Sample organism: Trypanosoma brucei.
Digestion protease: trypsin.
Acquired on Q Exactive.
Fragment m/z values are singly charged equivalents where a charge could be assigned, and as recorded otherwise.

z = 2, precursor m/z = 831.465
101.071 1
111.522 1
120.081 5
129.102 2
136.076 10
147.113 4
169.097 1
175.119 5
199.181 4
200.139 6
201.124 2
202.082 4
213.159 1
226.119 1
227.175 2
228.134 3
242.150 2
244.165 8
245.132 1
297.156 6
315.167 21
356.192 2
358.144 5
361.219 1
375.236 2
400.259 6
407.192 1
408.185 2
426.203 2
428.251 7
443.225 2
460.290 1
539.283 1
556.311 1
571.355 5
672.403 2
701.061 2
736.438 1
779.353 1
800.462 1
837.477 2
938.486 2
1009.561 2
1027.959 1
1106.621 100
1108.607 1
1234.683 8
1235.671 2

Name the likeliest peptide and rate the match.
ISNLQPATTYIVSVR
Estimated confidence: very high
Next best: -

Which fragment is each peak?
175.119: y(1)
361.219: y(3)
460.290: y(4)
736.438: y(6)
837.477: y(7)
1009.561: y(9)
1106.621: y(10)
1234.683: y(11)
201.124: b(2)
315.167: b(3)
428.251: b(4)
556.311: b(5)
297.156: b(3)-18
539.283: b(5)-17
400.259: a(4)
169.097: int PA
200.139: int NL-28
202.082: int SN
213.159: int IV
226.119: int QP
228.134: int NL
242.150: int LQ
356.192: int NLQ
443.225: int SNLQ
101.071: imm. Q
136.076: imm. Y

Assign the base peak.
The peak at m/z 1106.621 is y(10): the last 10 residues (PATTYIVSVR), charge 1+.

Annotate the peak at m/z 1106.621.
m/z 1106.621 is labelled y(10), which refers to the last 10 residues (PATTYIVSVR), charge 1+.

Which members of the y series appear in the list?
y1, y3, y4, y6, y7, y9, y10 and y11.

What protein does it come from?
Fibronectin type-III domain-containing protein (Tb09.160.0650, Q38FX4), residues 583 to 597.